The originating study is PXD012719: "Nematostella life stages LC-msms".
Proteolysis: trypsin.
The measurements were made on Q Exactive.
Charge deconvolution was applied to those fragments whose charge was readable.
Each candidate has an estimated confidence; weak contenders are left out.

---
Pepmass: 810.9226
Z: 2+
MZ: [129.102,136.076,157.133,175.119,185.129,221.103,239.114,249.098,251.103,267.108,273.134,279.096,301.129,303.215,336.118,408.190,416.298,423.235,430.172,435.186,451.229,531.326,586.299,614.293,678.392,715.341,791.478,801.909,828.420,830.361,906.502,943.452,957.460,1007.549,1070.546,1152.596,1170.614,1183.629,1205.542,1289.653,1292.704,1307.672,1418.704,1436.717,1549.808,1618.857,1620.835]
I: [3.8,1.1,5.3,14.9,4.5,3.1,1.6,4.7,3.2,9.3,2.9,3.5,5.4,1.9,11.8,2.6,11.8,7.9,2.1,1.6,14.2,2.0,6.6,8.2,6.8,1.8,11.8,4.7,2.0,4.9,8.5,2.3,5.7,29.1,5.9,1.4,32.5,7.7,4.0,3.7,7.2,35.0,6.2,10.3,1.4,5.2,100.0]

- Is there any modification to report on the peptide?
  No modification to report.

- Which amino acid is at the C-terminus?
  Arginine, symbol R.

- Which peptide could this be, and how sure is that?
  ALEHYTDIFDIKR
Posterior probability: 99%
Lower-ranked matches: none in contention

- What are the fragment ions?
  [(175.119, "y1"), (303.215, "y2"), (416.298, "y3"), (531.326, "y4"), (678.392, "y5"), (791.478, "y6"), (906.502, "y7"), (1007.549, "y8"), (1170.614, "y9"), (1307.672, "y10"), (1436.717, "y11"), (1549.808, "y12"), (185.129, "b2"), (451.229, "b4"), (614.293, "b5"), (715.341, "b6"), (830.361, "b7"), (943.452, "b8"), (1205.542, "b10"), (1152.596, "y9-H2O"), (1289.653, "y10-H2O"), (1418.704, "y11-H2O"), (157.133, "a2"), (423.235, "a4"), (586.299, "a5"), (801.909, "precursor-H2O^2"), (1620.835, "precursor"), (239.114, "int EH-CO"), (249.098, "int EH-H2O"), (267.108, "int EH"), (273.134, "int HY-CO"), (301.129, "int HY"), (430.172, "int EHY"), (136.076, "immonium Y")]

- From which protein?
  Clathrin heavy chain (NEMVEDRAFT_v1g163153, A7RVC0), residues 627 to 639.

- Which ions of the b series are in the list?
  b2, b4, b5, b6, b7, b8 and b10.

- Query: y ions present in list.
  y1, y2, y3, y4, y5, y6, y7, y8, y9, y10, y11 and y12.